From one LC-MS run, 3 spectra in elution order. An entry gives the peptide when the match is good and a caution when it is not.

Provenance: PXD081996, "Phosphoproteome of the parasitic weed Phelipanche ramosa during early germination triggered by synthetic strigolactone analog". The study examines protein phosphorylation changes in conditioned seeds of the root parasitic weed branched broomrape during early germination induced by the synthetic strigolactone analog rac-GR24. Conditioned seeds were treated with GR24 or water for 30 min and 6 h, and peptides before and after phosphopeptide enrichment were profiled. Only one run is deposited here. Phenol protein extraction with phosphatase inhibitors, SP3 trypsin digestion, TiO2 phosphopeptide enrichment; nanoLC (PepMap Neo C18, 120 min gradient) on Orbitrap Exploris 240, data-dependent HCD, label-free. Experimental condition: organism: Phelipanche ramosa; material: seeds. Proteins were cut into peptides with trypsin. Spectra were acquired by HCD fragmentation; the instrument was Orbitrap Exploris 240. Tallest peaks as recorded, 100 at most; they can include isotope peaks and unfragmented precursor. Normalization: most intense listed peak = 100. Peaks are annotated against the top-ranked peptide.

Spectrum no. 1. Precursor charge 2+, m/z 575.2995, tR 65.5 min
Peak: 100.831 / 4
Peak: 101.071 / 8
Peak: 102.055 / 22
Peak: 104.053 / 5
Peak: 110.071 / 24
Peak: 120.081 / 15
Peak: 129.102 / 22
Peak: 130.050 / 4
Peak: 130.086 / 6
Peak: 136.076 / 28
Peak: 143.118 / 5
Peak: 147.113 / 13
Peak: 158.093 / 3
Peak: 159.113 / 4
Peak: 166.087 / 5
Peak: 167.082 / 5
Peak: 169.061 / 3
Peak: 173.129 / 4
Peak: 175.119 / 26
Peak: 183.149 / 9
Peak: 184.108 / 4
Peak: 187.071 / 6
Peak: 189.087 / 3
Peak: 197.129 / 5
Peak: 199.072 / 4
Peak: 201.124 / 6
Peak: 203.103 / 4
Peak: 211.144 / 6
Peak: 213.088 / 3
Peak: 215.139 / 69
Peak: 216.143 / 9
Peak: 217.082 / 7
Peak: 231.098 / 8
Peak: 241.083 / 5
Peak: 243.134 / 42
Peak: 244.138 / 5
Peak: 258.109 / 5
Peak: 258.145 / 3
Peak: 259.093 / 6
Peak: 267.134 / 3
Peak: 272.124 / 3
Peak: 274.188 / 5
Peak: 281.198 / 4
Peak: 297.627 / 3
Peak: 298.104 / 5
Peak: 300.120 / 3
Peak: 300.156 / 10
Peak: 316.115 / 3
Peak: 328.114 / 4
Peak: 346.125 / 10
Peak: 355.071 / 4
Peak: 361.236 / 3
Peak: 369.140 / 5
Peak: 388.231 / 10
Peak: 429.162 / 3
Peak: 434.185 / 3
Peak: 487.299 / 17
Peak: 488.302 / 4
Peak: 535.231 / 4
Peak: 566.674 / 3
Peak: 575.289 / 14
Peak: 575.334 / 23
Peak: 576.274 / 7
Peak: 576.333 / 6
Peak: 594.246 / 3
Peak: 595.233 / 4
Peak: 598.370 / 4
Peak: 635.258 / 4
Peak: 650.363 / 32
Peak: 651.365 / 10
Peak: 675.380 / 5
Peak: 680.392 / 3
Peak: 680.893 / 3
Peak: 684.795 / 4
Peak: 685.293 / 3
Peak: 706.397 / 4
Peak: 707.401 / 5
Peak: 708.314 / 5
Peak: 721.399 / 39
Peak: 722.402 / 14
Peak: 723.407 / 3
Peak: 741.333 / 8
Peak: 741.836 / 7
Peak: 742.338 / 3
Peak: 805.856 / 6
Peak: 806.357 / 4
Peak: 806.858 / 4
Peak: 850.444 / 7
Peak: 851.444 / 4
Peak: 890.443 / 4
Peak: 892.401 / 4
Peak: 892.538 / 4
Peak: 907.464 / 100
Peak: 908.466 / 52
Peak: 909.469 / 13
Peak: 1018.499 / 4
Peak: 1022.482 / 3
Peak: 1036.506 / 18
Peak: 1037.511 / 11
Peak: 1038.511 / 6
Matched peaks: nothing assigned
Leading candidate: no peptide assigned

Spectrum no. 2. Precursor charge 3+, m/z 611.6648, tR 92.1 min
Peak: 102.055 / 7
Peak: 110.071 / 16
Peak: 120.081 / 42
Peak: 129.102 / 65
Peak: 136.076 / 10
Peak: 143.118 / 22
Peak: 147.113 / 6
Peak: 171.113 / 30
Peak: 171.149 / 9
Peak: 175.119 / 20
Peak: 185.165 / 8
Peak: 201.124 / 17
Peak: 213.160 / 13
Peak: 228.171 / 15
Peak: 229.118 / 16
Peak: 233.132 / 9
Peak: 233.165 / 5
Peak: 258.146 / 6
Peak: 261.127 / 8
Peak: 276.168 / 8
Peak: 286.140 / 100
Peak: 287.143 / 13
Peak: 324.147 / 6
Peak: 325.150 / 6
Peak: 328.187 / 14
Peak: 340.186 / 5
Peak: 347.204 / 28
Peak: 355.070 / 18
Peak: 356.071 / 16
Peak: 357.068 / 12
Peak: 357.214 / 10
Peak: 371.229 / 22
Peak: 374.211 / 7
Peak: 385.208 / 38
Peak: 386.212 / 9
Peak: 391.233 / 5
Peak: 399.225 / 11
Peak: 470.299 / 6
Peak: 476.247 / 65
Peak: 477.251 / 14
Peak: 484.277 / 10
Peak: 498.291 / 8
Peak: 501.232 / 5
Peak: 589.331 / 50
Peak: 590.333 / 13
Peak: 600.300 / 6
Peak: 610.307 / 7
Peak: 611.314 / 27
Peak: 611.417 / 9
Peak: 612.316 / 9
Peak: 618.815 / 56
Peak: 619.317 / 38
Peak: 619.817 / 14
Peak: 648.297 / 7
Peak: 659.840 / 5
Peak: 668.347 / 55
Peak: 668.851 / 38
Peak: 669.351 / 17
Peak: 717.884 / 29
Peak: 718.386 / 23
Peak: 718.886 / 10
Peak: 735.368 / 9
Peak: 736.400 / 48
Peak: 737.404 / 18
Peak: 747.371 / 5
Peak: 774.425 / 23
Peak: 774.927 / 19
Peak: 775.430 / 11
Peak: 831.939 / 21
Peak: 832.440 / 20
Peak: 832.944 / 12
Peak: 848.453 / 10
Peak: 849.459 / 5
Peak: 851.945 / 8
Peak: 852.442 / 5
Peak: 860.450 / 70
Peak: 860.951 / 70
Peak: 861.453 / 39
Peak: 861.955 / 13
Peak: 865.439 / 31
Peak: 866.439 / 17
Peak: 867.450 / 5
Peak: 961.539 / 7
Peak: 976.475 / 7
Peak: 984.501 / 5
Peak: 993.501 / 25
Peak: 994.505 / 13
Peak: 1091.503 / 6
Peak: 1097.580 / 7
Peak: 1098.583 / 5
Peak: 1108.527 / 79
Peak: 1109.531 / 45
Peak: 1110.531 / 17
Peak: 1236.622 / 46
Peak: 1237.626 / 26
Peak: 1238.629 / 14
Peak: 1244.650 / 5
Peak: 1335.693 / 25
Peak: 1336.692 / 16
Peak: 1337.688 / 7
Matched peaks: nothing assigned
Leading candidate: unidentified

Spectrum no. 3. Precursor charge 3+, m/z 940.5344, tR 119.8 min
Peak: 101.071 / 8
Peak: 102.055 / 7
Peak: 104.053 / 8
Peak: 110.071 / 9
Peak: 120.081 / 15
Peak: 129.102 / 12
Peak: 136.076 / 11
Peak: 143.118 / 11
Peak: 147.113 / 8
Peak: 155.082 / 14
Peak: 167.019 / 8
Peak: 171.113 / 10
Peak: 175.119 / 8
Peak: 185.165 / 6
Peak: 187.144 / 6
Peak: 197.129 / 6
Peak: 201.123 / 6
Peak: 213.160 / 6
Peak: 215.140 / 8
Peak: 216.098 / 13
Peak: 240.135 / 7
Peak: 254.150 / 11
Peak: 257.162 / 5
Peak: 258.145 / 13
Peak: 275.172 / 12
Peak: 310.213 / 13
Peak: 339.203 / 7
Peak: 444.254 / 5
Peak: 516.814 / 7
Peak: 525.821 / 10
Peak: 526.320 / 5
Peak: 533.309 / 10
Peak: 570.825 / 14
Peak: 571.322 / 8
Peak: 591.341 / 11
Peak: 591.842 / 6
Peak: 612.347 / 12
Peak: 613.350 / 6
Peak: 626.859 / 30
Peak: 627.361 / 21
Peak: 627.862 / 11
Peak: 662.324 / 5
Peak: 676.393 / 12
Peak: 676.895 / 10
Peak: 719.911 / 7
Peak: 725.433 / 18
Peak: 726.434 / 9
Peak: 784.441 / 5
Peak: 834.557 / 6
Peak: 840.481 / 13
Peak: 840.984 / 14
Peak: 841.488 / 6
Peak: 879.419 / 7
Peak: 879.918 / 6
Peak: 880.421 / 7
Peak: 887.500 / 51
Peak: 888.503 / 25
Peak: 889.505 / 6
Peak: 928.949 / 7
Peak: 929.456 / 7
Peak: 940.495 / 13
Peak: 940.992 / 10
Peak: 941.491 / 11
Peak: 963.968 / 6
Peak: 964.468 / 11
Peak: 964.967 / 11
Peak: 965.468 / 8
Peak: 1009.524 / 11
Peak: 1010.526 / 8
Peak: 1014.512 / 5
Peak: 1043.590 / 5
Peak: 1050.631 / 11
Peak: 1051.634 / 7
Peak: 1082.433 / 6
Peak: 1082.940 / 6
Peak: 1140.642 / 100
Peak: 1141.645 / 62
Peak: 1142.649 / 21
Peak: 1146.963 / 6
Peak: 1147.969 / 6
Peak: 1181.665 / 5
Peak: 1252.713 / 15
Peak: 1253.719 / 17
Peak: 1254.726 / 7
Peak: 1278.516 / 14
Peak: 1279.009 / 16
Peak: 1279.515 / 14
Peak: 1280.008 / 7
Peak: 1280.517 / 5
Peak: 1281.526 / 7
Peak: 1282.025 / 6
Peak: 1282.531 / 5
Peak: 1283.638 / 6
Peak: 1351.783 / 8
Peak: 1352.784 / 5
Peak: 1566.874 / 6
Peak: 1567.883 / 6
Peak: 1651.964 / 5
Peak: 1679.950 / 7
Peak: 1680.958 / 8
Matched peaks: 101.071 [immonium Q], 104.053 [immonium M], 129.102 [y1-H2O+], 143.118 [GL-CO internal], 147.113 [y1+], 155.082 [PG internal], 171.113 [GL internal], 197.129 [VP internal], 201.123 [TV internal], 216.098 [SQ internal], 240.135 [AVS-H2O internal], 254.150 [PGV internal], 258.145 [AVS internal], 339.203 [QLP internal], 444.254 [y8++], 516.814 [b10-H2O++], 525.821 [b10++], 526.320 [b10++ M+1], 533.309 [y4+], 570.825 [y11++], 571.322 [y11++ M+1], 591.341 [b11++], 591.842 [b11++ M+1], 626.859 [b12++], 627.361 [b12++ M+1], 627.862 [b12++ M+2], 676.393 [b13++], 676.895 [b13++ M+1], 719.911 [b14++], 784.441 [y15++], 840.481 [b16++], 840.984 [b16++ M+1], 841.488 [b16++ M+2], 887.500 [y8+], 888.503 [y8+ M+1], 889.505 [y8+ M+2], 1043.590 [y10+], 1050.631 [b10+], 1051.634 [b10+ M+1], 1140.642 [y11+], 1141.645 [y11+ M+1], 1142.649 [y11+ M+2], 1181.665 [b11+], 1252.713 [b12+], 1253.719 [y12+], 1254.726 [y12+ M+1], 1351.783 [b13+], 1352.784 [b13+ M+1], 1566.874 [b15+], 1567.883 [y15+], 1651.964 [a16+], 1679.950 [b16+], 1680.958 [b16+ M+1]
Leading candidate: ILRPGLAVSE[Methyl]MAVSQLPGVPSAVWTVK
Certainty: 45%
Other contenders: ILR[Methyl]PGLAVSEMAVSQLPGVPSAVWTVK (5%)
The doubt is over which residue is modified.